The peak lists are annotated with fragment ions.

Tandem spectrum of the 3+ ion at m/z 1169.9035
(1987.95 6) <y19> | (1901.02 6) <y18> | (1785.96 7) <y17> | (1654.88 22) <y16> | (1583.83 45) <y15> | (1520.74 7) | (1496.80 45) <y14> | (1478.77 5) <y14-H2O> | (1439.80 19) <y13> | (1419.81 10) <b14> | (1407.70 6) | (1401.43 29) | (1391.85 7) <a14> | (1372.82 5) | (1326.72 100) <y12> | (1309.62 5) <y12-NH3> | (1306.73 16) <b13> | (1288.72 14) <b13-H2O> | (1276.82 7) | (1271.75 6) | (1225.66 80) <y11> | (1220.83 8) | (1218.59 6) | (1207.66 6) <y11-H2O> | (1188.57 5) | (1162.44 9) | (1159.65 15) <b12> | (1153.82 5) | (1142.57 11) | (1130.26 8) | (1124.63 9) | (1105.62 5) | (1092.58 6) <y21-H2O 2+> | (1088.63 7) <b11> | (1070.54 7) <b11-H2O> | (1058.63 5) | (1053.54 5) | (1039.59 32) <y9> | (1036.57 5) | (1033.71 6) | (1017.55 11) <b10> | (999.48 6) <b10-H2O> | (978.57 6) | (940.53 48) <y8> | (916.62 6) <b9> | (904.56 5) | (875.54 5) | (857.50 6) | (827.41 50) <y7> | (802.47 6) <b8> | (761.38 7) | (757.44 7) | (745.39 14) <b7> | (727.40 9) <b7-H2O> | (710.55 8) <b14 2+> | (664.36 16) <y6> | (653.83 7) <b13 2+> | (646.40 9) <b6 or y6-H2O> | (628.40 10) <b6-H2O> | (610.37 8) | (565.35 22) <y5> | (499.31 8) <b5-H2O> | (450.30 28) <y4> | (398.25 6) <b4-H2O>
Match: NVTTTEVGNTAAFLTSDMASGITGEVIYVDAGFR
Match probability: 0.99
Molecular formula: C152H239N39O54S; Monoisotopic mass: 3506.6875 Da; Precursor error: +0.3 ppm; Matched intensity: 79%; Cleavages seen: 23 of 33; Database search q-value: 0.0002; Residues whose order the peaks leave open: N1-V7, G24-E25, A31-R34

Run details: Sample details: run type: fraction series; organism: Candidatus Nanohaloarchaeum antarcticus with Halorubrum lacusprofundi (enrichment co-culture); material: cells (whole cell protein extract); extract: SDS-PAGE gel slice, in-gel trypsin digest; fraction: gel slice below 52 kDa. The protease here was trypsin. The spectra were recorded on Orbitrap Fusion Lumos. Low-resolution MS/MS; allow 0.5 m/z on fragment masses.